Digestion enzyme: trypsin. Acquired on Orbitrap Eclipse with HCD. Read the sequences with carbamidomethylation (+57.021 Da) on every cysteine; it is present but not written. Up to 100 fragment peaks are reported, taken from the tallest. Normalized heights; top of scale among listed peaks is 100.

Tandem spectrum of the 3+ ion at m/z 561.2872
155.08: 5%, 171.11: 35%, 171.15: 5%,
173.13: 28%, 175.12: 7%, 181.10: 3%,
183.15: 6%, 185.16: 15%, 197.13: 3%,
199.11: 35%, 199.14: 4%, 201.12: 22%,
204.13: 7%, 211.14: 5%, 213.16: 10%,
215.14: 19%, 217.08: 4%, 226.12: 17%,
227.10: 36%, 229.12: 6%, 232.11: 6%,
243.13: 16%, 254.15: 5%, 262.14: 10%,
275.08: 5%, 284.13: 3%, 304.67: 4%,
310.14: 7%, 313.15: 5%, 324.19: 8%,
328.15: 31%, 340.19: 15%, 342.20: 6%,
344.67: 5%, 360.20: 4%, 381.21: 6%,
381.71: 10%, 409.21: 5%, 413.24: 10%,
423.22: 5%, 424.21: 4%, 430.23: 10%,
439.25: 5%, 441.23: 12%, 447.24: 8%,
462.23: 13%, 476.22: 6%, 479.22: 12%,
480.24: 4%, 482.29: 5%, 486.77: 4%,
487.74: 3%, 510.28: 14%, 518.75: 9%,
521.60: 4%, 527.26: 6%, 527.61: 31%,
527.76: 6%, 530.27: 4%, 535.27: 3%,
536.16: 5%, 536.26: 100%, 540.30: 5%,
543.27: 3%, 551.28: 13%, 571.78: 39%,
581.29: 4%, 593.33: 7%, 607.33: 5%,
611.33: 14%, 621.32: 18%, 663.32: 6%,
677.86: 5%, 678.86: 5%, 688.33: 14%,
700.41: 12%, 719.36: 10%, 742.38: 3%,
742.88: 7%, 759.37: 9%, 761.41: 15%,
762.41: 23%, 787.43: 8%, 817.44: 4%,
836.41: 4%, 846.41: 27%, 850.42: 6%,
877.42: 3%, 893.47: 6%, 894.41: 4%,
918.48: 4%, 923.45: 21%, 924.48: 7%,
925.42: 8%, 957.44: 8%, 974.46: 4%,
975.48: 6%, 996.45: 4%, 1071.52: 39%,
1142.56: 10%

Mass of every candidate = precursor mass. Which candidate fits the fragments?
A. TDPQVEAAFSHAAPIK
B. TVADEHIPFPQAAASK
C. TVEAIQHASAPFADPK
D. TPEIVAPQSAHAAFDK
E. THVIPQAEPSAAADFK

TPEIVAPQSAHAAFDK, listed as D. b and y ions matched in the spectrum: 2 for A, 1 for B, 2 for C, 22 for D and 3 for E.

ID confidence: secure
Ions assigned: [(262.14, "y2 +DK"), (409.21, "y3 +F"), (480.24, "y4 +A"), (551.28, "y5 +A"), (688.33, "y6 +H"), (344.67, "y6++"), (759.37, "y7 +A"), (846.41, "y8 +S"), (974.46, "y9 +Q"), (487.74, "y9++"), (1071.52, "y10 +P"), (536.26, "y10++"), (1142.56, "y11 +A"), (571.78, "y11++"), (621.32, "y12++ +V"), (677.86, "y13++ +I"), (742.38, "y14++ +E"), (527.61, "y15+++ +P"), (199.11, "b2 +TP"), (328.15, "b3 +E"), (441.23, "b4 +I"), (540.30, "b5 +V"), (611.33, "b6 +A"), (462.23, "y4-H2O"), (232.11, "y4-NH3++"), (957.44, "y9-NH3"), (479.22, "y9-NH3++"), (527.26, "y10-H2O++"), (181.10, "b2-H2O"), (310.14, "b3-H2O"), (423.22, "b4-H2O"), (593.33, "b6-H2O"), (171.11, "a2"), (413.24, "a4"), (185.16, "IV-CO internal"), (213.16, "IV internal"), (215.14, "EI-CO internal"), (226.12, "PQ internal"), (227.10, "PE internal"), (243.13, "EI internal"), (313.15, "PQS internal"), (324.19, "EIV-H2O internal"), (340.19, "PEI internal"), (342.20, "EIV internal"), (439.25, "PEIV internal"), (527.76, "y10-H2O++ M+1")]